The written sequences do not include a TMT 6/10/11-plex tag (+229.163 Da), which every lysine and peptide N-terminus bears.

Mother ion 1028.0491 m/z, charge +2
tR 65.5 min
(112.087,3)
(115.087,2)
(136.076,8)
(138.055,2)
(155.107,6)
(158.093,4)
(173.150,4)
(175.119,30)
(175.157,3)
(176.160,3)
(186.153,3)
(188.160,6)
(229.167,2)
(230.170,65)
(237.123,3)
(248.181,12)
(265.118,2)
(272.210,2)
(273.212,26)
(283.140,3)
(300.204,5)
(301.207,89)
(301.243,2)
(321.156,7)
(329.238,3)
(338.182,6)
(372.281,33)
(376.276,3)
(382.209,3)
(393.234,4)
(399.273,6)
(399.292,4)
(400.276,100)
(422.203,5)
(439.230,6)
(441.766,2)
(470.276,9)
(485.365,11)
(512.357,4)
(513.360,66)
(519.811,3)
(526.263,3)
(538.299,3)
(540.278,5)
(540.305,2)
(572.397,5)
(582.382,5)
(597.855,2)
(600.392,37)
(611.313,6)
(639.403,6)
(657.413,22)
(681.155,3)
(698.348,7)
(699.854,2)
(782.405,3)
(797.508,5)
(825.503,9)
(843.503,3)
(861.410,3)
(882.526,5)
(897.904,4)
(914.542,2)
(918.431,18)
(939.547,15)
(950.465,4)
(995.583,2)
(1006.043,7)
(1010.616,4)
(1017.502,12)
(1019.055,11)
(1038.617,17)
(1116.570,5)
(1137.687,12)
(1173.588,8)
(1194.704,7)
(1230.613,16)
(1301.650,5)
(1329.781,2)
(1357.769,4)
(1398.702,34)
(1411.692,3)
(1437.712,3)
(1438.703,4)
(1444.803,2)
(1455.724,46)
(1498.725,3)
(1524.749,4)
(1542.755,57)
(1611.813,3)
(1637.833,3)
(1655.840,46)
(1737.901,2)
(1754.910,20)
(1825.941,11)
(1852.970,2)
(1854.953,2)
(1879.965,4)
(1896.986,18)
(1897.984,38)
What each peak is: 175.119 = y1, 338.182 = y2, 439.230 = y3, 540.278 = y4, 611.313 = y5, 698.348 = y6, 861.410 = y7, 918.431 = y8, 1017.502 = y9, 1116.570 = y10, 1173.588 = y11, 1230.613 = y12, 1301.650 = y13, 1398.702 = y14, 699.854 = y14++, 1455.724 = y15, 1542.755 = y16, 1655.840 = y17, 1754.910 = y18, 301.207 = b1, 400.276 = b2, 513.360 = b3, 600.392 = b4, 657.413 = b5, 825.503 = b7, 882.526 = b8, 939.547 = b9, 1038.617 = b10, 1137.687 = b11, 1194.704 = b12, 1357.769 = b13, 1444.803 = b14, 158.093 = y1-NH3, 321.156 = y2-NH3, 422.203 = y3-NH3, 1437.712 = y15-H2O, 1438.703 = y15-NH3, 1524.749 = y16-H2O, 1637.833 = y17-H2O, 582.382 = b4-H2O, 639.403 = b5-H2O, 273.212 = a1, 372.281 = a2, 485.365 = a3, 572.397 = a4, 797.508 = a7, 1010.616 = a10, 1329.781 = a13, 1019.055 = p-H2O++, 237.123 = int TY-CO, 265.118 = int TY, 283.140 = int GPAG, 382.209 = int PAGGV, 112.087 = imm. R-NH3, 136.076 = imm. Y, 230.170 = intact tag
Sequences that fit:
1) AVLSGPAGGVVGYSATTYR (confident)
Chemical formula: C89[13C]4H148N23[15N]O28; Precursor error: -7.9 ppm; Matched intensity: 82%; Cleavages seen: 18 of 18; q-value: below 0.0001; Source protein: 5-oxoprolinase, ATP-hydrolysing (OPLAH, A0A9L0RMX3); Protein positions: 543-561; Organism: Equus caballus; Observed mass: 2054.084 Da; Residues whose order the peaks leave open: none

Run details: The sample was sourced from Equus caballus. The study asks which molecular changes drive myofibrillar myopathy (MFM) in Warmblood horses. Gluteus medius biopsies from 5 MFM and 4 control Warmblood horses were profiled by TMT10 quantitative proteomics alongside a separate mRNA-seq dataset. Sample details: strain: Warmblood; material: gluteus medius muscle; mixed groups: myofibrillar myopathy and control horses in one TMT10 set; extract: RIPA buffer protein extract, tryptic peptides. Proteolysis was carried out with trypsin. For these measurements the instrument was Q Exactive HF.